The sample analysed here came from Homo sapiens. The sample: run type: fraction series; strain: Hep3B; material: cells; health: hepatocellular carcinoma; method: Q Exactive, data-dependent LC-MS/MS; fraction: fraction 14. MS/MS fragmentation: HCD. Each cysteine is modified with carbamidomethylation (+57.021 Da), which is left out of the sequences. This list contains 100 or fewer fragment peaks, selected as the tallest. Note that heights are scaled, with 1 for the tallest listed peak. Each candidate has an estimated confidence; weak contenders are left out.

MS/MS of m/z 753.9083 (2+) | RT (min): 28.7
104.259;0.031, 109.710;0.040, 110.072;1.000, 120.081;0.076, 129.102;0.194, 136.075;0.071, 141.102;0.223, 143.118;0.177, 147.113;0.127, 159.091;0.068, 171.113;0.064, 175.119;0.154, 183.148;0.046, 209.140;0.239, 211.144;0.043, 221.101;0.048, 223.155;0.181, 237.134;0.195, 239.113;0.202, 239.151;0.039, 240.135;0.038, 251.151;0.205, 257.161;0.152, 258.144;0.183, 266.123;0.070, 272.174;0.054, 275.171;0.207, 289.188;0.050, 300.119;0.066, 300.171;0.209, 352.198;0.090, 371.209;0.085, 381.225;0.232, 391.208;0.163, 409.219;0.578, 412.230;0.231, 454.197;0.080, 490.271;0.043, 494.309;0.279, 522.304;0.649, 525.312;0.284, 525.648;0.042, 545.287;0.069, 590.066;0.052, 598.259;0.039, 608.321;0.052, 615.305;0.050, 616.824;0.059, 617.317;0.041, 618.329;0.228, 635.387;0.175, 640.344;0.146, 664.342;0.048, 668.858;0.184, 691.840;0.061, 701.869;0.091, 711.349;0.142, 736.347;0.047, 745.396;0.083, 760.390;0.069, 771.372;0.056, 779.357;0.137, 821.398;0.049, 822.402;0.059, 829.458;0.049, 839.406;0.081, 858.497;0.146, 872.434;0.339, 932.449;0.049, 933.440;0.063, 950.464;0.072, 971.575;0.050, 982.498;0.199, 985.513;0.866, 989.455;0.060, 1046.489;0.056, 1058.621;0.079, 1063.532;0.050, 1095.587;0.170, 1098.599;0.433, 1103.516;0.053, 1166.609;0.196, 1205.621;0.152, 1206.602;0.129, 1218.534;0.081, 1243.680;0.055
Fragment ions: 110.072 (imm(H)), 129.102 (y1-H2O), 143.118 (a2), 147.113 (y1), 171.113 (b2), 221.101 (internal TH-H2O), 223.155 (internal HL-CO), 239.113 (internal TH), 251.151 (internal HL), 257.161 (y2-H2O), 258.144 (y2-NH3), 266.123 (internal HQ), 275.171 (y2), 352.198 (internal LTH), 381.225 (a4), 391.208 (b4-H2O), 409.219 (b4), 412.230 (y3), 494.309 (a5), 522.304 (b5), 525.312 (y4), 616.824 (b11++), 618.329 (y10++), 635.387 (b6), 640.344 (y5), 668.858 (y11++), 745.396 (precursor-NH3++), 771.372 (y6), 872.434 (y7), 982.498 (b9), 985.513 (y8), 1095.587 (b10), 1098.599 (y9)
Peptide call: GLTHLITMDLHQK - 50%; or GLTHIITMDLHQK - 50%
These differ only by I and L, which have the same mass.